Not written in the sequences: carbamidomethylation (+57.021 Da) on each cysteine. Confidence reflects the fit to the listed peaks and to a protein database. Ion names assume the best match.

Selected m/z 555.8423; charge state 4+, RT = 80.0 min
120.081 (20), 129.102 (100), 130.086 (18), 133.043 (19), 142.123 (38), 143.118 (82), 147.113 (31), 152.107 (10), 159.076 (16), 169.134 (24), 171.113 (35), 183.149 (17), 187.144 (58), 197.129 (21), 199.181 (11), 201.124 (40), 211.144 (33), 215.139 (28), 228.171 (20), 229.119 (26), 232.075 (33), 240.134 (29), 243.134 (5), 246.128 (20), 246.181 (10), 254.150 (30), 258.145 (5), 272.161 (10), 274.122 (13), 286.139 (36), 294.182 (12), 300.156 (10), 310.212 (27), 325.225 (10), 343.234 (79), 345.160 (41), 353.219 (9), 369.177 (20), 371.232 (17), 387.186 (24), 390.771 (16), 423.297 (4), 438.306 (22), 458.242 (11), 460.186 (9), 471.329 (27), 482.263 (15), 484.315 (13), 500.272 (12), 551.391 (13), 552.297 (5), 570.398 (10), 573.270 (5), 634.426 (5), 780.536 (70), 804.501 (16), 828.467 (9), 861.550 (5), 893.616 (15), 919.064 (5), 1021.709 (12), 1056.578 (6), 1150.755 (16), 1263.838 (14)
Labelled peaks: y1-H2O 129.102, y1-NH3 130.086, immonium C(cam) 133.043, y1 147.113, a2 187.144, b2-H2O 197.129, b2 215.139, y2-H2O 228.171, y2 246.181, b3-H2O 254.150, b3 272.161, int(GLD) 286.139, int(DIA) 300.156, int(PLV) 310.212, y3-H2O 325.225, y3 343.234, int(IAC) 345.160, int(IEK-H2O) 353.219, int(IEK) 371.232, int(TGLD) 387.186, y7(2+) 390.771, int(LPLV) 423.297, int(PLVK) 438.306, int(IACI) 458.242, int(DIAC) 460.186, y4 471.329, b5-H2O 482.263, int(IIEK) 484.315, b5 500.272, y5 570.398, int(PLVKPV) 634.426, y7 780.536, y14(2+) 804.501, y8 893.616, y9 1021.709, y10 1150.755, y11 1263.838
Possible sequences:
1. ITGLDIACIIEKLPLVKPVK (secure, 99%)
Monoisotopic mass: 2219.3327 Da; Mass error: +3.3 ppm; Share of listed intensity explained: 62%; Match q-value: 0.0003; Protein match: UDP-N-acetylmuramyl-tripeptide synthetase (murE, Q73PH4); Location: 348-367; Species: Treponema denticola; Measured neutral mass: 2219.340 Da; Residues whose order the peaks leave open: I1-T2, L4-D5, A7-I9, P14-L15

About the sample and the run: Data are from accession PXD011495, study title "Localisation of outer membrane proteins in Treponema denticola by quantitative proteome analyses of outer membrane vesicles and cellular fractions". Species sampled: Treponema denticola ATCC 35405. Sample conditions: strain: ATCC 35405. Digestion protease: trypsin. Data were collected with HCD fragmentation on Q Exactive.